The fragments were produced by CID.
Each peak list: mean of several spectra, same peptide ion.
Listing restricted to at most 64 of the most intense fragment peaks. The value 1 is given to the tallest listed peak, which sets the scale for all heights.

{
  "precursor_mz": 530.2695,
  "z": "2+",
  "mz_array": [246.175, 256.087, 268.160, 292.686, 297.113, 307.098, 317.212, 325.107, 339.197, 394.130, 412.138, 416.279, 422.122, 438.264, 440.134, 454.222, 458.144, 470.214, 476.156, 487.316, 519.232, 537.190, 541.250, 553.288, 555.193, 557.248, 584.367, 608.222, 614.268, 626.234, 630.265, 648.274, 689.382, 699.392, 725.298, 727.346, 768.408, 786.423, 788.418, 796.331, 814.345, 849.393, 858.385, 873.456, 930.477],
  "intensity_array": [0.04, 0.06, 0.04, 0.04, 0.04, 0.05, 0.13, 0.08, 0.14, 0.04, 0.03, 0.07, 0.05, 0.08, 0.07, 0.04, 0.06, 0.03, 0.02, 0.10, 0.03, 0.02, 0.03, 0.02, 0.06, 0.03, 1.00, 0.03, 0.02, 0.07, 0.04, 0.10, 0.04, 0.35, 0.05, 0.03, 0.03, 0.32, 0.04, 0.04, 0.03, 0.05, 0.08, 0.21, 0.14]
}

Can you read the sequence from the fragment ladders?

From precursor m/z 530.2695 and charge 2+, the neutral mass comes to 1058.524 Da.

From the C-terminus, the y series, with water plus one proton (19.018) as its origin:
y2 246.175: +227.157 = perhaps A + R, or K + V (order unknown)
y3 317.212: +71.037 = A
y4 416.279: +99.067 = V
y5 487.316: +71.037 = A
y6 584.367: +97.051 = P
y7 699.392: +115.025 = D
y8 786.423: +87.031 = S
y9 873.456: +87.033 = S
y10 930.477: +57.021 = G
Difference between MH+ and the last y ion: 129.05 = E

b series, read from the N-terminus, starting from a proton (1.007):
b(n) 476.156: +475.149 = a gap, not read here
b(n) 814.345: +338.189 = a gap, not read here
What is left from the last b ion to MH+ less water: 227.18 = perhaps K + V (order unknown)

Combined: EGSSDPAVA[gap 227.157]. These steps give only the mass of each gap.

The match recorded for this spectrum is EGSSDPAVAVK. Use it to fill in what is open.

- VK: calculated 227.163, observed 227.157
The peptide's calculated mass is 1058.524 Da.

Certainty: 99%
Fragment annotation:
246.18 y_2
256.09 b_3-H2O
268.16 int PAV
292.69 y_6++
317.21 y_3
339.20 int PAVA
416.28 y_4
438.26 int PAVAV
458.14 b_5-H2O
476.16 b_5
487.32 y_5
555.19 b_6-H2O
584.37 y_6
626.23 b_7-H2O
699.39 y_7
725.30 b_8-H2O
768.41 y_8-H2O
786.42 y_8
796.33 b_9-H2O
814.35 b_9
873.46 y_9
930.48 y_10